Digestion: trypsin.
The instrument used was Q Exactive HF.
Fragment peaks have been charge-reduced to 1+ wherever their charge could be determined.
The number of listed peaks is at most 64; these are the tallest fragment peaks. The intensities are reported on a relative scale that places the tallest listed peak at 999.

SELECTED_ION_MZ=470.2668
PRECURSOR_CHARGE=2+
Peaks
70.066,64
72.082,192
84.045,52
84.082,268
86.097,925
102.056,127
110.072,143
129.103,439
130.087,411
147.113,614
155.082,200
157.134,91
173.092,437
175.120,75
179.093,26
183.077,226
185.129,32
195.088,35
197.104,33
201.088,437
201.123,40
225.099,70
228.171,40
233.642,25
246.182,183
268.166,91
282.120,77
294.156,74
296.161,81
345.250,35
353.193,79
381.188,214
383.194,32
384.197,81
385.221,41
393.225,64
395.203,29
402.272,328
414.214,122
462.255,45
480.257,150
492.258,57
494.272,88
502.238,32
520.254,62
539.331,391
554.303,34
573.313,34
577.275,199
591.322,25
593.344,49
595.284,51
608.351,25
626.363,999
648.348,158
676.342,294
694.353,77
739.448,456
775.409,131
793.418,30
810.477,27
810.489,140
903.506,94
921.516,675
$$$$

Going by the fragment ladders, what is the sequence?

Charge 2+ and m/z 470.2668 put the neutral mass of the precursor at 938.519 Da.

Beginning at water plus a proton (19.018), read the y ions from the C-terminus:
y1 147.113: +128.095 = K
y2 246.182: +99.069 = V
y3 345.250: +99.068 = V
y4 402.272: +57.022 = G
y5 539.331: +137.059 = H
y6 626.363: +87.032 = S
y7 739.448: +113.085 = L/I
y8 810.489: +71.041 = A
Gap between the last y ion and the whole peptide (MH+): 129.04 = E

b fragments, read from the N-terminus, starting with one proton (1.007):
b2 201.088: +200.081 = possibly A + E (order not shown)
b? 595.284: +394.196 = a gap, not read here
b? 694.353: +99.069 = V
b? 793.418: +99.065 = V
(MH+ - H2O) less the final b ion: 128.10 = K

The matched sequence, EAISHGVVK, has a theoretical mass of 938.519 Da. The masses do not tell L from I, so that choice is not read from the ladders.

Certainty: 99%
Fragment annotation: 72.08: immonium V; 84.05: immonium E-H2O; 84.08: immonium K-NH3; 86.10: immonium L/I; 102.06: a1; 110.07: immonium H; 129.10: y1-H2O; 130.09: y1-NH3; 147.11: y1; 157.13: int. AI-CO; 173.09: a2; 183.08: b2-H2O; 185.13: int. AI; 195.09: int. HG; 197.10: int. SH-CO; 201.09: b2; 201.12: int. IS; 225.10: int. SH; 228.17: y2-H2O; 246.18: y2; 282.12: int. SHG; 294.16: int. HGV; 296.16: b3-H2O; 345.25: y3; 381.19: int. SHGV; 383.19: b4-H2O; 393.23: int. HGVV; 395.20: int. ISHG; 402.27: y4; 520.25: b5-H2O; 539.33: y5; 577.28: b6-H2O; 595.28: b6; 608.35: y6-H2O; 626.36: y6; 676.34: b7-H2O; 694.35: b7; 739.45: y7; 775.41: b8-H2O; 793.42: b8; 810.49: y8